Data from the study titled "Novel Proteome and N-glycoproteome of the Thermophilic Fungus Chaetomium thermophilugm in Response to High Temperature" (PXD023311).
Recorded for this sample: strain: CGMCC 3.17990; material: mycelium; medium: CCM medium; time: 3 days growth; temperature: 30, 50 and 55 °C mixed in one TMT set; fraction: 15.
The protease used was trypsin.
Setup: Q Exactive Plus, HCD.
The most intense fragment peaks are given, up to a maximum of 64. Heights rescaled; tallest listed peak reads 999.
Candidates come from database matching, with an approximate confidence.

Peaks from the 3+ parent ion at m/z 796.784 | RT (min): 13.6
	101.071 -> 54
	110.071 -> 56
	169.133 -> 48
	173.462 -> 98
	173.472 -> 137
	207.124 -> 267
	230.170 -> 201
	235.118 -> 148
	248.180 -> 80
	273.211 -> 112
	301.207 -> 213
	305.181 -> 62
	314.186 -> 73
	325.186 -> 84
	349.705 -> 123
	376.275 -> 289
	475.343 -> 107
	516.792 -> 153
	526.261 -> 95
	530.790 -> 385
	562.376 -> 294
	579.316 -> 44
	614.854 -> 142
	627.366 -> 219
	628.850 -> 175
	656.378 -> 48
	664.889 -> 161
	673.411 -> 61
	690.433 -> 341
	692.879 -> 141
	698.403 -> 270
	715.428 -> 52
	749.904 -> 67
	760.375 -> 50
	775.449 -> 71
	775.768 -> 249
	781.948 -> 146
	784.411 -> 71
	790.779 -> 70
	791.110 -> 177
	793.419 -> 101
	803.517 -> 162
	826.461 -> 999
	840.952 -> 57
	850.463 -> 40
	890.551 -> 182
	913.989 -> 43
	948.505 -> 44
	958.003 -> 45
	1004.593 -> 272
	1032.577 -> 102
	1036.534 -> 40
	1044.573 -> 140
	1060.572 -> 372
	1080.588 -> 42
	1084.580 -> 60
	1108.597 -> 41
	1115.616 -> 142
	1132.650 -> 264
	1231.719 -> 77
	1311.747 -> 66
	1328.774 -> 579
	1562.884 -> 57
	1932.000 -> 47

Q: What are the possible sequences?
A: [TMT6plex]-APTQAQPHPVQNSIQSVK[TMT6plex] (confidence 99%)

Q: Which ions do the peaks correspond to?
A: 826.461 (b6); 1328.774 (y10); 530.790 (b8++); 1060.572 (b8); 690.433 (y4); 562.376 (y3); 376.275 (y1); 1004.593 (y7); 698.403 (b5); 207.124 (int(PH-CO)); 1132.650 (y8); 627.366 (b4); 301.207 (b1); 230.170 (whole tag); 890.551 (y6); 791.110 (p-NH3+++); 628.850 (b10++); 803.517 (y5); 664.889 (y10++); 235.118 (int(PH)); 781.948 (y12++); 1115.616 (y8-NH3); 692.879 (b11++); 1044.573 (y17++); 273.211 (a1); 475.343 (y2); 1032.577 (a8); 793.419 (b13++); 526.261 (int(PTQAQ)); 325.186 (int(PVQ)); 1231.719 (y9); 784.411 (b13-H2O++); 790.779 (p-H2O+++); 749.904 (b12++); 1311.747 (y10-NH3); 673.411 (y4-NH3); 1562.884 (y12); 840.952 (b14-H2O++); 110.071 (Imm-H); 101.071 (Imm-Q); 656.378 (y10-NH3++); 579.316 (b9++); 948.505 (b16-H2O++); 913.989 (b15++)

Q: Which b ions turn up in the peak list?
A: b1, b4, b5, b6, b8, b9, b10, b11, b12, b13 and b15.

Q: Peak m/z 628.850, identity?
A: The peak at m/z 628.850 is assigned to b10++, which represents the first 10 residues (APTQAQPHPV), charge 2+.

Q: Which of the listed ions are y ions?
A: y1, y2, y3, y4, y5, y6, y7, y8, y9, y10, y12 and y17.

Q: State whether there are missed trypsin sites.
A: There are none.